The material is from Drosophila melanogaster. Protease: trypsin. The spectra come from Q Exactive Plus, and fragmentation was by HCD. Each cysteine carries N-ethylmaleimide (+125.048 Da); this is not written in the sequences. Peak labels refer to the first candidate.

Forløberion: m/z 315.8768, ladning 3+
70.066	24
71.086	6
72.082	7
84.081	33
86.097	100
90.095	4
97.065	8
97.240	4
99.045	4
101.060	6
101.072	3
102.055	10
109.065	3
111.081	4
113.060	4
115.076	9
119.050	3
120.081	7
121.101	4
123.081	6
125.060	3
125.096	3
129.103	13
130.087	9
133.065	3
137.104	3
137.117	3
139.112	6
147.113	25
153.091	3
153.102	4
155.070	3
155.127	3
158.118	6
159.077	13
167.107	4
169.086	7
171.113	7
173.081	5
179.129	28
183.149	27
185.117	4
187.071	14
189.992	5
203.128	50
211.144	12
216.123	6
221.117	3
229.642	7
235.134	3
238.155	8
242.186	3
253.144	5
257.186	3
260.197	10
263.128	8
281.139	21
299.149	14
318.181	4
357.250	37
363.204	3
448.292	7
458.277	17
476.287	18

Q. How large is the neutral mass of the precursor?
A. (m/z − 1.00728) × 3 = 944.609 Da.

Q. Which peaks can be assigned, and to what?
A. 86.097 (immonium L/I) | 357.250 (y3) | 84.081 (immonium K-NH3) | 179.129 (y3²⁺) | 183.149 (LP-CO internal) | 147.113 (y1) | 70.066 (immonium P) | 476.287 (b4) | 458.277 (b4-H2O) | 129.103 (y1-H2O) | 211.144 (LP internal) | 260.197 (y2) | 130.087 (y1-NH3) | 120.081 (immonium F) | 448.292 (a4) | 229.642 (b4-H2O²⁺) | 242.186 (b2)

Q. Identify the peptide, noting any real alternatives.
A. KIFSLPIK [very likely, 95%]

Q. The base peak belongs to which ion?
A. Peak m/z 86.097 -> immonium L/I: the immonium ion of leucine or isoleucine.

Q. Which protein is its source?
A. Actin-interacting protein 1 (flr, Q9VU68), residues 439 to 446 (not unique: other genes encoding it, 1).